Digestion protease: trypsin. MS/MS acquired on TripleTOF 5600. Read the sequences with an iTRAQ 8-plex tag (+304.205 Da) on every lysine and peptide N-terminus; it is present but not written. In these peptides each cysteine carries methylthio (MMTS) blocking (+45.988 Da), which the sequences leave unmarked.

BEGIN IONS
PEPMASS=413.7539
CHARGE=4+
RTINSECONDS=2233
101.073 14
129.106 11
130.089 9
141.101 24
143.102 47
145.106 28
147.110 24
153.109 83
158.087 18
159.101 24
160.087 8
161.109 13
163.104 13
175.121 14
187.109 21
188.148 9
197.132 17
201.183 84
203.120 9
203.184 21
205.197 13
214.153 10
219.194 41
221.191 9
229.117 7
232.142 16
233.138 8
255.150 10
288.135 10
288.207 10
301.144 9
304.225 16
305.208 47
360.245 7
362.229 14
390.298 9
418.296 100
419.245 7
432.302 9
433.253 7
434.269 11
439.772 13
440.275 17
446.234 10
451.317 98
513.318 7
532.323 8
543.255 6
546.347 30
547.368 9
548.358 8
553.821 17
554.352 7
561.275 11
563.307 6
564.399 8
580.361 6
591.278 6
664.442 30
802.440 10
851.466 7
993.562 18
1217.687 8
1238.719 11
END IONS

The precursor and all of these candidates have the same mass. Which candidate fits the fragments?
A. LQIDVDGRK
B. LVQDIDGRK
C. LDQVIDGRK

A, which is LQIDVDGRK. Compare the matched b and y ions: 7 for A, 3 for B and 3 for C.

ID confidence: 99%
Labelled peaks:
- y_1, 451.32
- y_3, 664.44
- y_5²⁺, 439.77
- y_6, 993.56
- y_7²⁺, 553.82
- b_1, 418.30
- b_2, 546.35
- y_8-NH3, 1217.69
- a_1, 390.30